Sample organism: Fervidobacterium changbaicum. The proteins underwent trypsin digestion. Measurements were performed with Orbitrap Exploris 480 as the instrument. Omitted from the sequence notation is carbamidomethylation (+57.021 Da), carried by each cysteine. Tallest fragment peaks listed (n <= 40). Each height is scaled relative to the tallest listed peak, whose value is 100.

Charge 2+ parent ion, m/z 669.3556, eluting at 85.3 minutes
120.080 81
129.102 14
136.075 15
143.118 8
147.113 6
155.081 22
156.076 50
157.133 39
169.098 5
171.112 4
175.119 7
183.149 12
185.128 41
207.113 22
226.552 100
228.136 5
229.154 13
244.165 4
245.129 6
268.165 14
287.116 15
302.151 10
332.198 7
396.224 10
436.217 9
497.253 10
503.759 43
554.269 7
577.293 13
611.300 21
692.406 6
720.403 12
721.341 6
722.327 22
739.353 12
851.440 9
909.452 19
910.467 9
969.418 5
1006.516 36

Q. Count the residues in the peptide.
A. Residue count: 13.

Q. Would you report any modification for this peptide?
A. No, none.

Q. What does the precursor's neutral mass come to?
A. Using (m/z − 1.00728) × 2, the mass is 1336.697 Da.

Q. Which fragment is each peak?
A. y1 +H 156.076 | y2 +M 287.116 | y4 +PL 497.253 | y5 +G 554.269 | y6 +G 611.300 | y7 +Q 739.353 | y9 +GI 909.452 | y10 +P 1006.516 | y10(2+) 503.759 | y11(2+) +F 577.293 | b2 +AI 185.128 | b3 +F 332.198 | y7-NH3 722.327 | a2 157.133 | int(GI-CO) 143.118 | int(PG) 155.081 | int(GI) 171.112 | int(FP) 245.129 | int(PGI) 268.165 | int(FPG) 302.151 | int(PGIQ) 396.224 | imm F 120.080

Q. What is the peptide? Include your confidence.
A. AIFPGIQGGPLMH, 0.99